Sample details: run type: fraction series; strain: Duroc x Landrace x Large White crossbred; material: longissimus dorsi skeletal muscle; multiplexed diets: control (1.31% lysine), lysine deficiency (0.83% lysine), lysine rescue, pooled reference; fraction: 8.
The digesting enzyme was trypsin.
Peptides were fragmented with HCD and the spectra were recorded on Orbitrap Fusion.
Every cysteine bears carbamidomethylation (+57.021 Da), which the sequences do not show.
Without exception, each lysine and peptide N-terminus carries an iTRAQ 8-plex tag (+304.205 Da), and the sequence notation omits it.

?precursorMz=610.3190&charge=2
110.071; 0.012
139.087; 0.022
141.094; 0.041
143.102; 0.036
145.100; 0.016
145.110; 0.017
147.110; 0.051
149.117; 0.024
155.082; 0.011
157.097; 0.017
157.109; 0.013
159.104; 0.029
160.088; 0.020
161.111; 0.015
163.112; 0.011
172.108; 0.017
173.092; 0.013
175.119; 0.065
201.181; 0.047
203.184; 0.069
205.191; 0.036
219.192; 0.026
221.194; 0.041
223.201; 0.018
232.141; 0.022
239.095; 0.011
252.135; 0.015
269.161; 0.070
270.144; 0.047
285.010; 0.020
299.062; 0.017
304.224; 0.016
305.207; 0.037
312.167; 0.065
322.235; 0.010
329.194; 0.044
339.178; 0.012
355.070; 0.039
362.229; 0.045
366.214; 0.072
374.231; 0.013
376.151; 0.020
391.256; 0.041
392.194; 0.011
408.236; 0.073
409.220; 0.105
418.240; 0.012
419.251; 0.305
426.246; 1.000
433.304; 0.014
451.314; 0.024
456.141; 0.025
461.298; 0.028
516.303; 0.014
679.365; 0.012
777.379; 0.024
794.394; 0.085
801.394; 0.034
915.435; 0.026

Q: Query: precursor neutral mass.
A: It is 1218.623 Da, since (m/z − 1.00728) × 2 gives that value.

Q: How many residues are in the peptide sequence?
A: 8 residues long.

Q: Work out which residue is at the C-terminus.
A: It is arginine (R).

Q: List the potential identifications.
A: NPYDPPGR
How sure: 99%

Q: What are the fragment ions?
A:
- 155.082: int PG
- 157.109: y1-H2O
- 175.119: y1
- 232.141: y2
- 252.135: int PPG
- 312.167: y3-NH3
- 329.194: y3
- 376.151: int PYD
- 391.256: a1
- 392.194: y7-H2O^2+
- 408.236: y4-H2O
- 409.220: y4-NH3
- 419.251: b1
- 426.246: y4
- 516.303: b2
- 679.365: b3
- 777.379: b4-NH3
- 794.394: b4
- 801.394: y7

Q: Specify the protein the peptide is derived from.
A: Titin (A0A480SN35), residues 14258 to 14265 (other genes whose proteins hold it: 19).